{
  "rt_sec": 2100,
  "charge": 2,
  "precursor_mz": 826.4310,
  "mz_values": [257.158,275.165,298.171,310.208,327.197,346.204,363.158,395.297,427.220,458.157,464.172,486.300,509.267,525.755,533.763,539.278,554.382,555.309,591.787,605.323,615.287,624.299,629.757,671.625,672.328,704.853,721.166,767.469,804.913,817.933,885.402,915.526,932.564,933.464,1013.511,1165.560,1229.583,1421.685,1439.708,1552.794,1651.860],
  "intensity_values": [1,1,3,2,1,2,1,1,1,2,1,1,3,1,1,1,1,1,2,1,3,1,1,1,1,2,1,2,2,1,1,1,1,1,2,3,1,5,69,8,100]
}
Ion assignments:
624.30,y5+
885.40,y7+ +FN
1013.51,y8+ +K
1229.58,y10+ +SE
615.29,y10++
1439.71,y12+ +PI
1552.79,y13+ +I
310.21,b3+ +VIP
767.47,b7+
1421.69,y12-H2O+
817.93,precursor-NH3++
1651.86,precursor+
427.22,int PISE
555.31,int PISEK
Putative IDs: {"VIPISEKFNAYAD(cam)K": 0.65}
Measured neutral mass: 1650.847 Da

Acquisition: The protease used was trypsin.